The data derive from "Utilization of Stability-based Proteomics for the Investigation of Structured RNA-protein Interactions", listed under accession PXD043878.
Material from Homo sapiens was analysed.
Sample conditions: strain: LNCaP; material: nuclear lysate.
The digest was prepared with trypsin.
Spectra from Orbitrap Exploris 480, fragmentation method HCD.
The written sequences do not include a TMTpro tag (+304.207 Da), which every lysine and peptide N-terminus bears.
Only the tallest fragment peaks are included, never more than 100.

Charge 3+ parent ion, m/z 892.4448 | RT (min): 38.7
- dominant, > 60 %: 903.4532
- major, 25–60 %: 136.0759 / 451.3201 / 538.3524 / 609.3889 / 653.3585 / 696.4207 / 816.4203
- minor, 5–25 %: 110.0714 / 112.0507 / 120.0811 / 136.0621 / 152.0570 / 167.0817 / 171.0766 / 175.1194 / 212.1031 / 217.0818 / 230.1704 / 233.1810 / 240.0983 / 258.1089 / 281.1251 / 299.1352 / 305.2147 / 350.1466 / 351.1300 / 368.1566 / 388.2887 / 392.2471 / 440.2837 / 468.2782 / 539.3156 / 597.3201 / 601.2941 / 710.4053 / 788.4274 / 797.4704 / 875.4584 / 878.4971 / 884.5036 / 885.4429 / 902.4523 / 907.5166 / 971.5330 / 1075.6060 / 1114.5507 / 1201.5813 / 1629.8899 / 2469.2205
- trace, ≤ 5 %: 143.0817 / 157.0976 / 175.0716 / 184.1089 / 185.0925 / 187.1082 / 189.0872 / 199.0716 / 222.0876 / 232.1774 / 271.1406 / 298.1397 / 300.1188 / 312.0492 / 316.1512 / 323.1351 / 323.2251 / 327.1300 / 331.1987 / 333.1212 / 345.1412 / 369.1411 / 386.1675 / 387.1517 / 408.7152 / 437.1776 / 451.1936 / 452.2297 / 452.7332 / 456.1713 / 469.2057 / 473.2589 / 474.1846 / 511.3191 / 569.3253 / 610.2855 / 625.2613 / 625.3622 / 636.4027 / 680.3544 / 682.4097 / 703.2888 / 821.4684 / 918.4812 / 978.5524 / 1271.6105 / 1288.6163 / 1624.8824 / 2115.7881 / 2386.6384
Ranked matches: {"SFNYSPNSSTSEVSSTSASK": "99%"}
PTMs: only the fixed ones; Chemical formula: C101[13C]14H181N25[15N]4O43; Calculated mass: 2674.3219 Da; Mass error: -3.5 ppm; Share of listed intensity explained: 62%; Bond coverage: 15 of 19; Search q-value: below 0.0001; Taxon: Homo sapiens; Observed mass: 2674.313 Da; Order not fixed by the main ion series: P6-N7, T10-V13
Labelled peaks: F immonium 120.08; Y immonium 136.08; internal SP-CO 157.10; internal SP-H2O 167.08; internal ST-H2O 171.08; internal SS 175.07; internal PN-CO 184.11; internal SP 185.09; internal VS 187.11; internal ST 189.09; internal SE-H2O 199.07; internal PN 212.10; internal SE 217.08; internal SPN-H2O 281.13; internal SEV-H2O 298.14; internal SPN 299.14; intact tag 305.21; internal SEV 316.15; internal SPNS 386.17; b1 392.25; y1 451.32; a2 511.32; y2 538.35; b2 539.32; y3 609.39; a3 625.36; b3 653.36; y4 696.42; a4 788.43; y5 797.47; b4 816.42; a5 875.46; y6 884.50; b5-H2O 885.44; b5 903.45; y7 971.53; b7 1114.55; b8 1201.58; b9 1288.62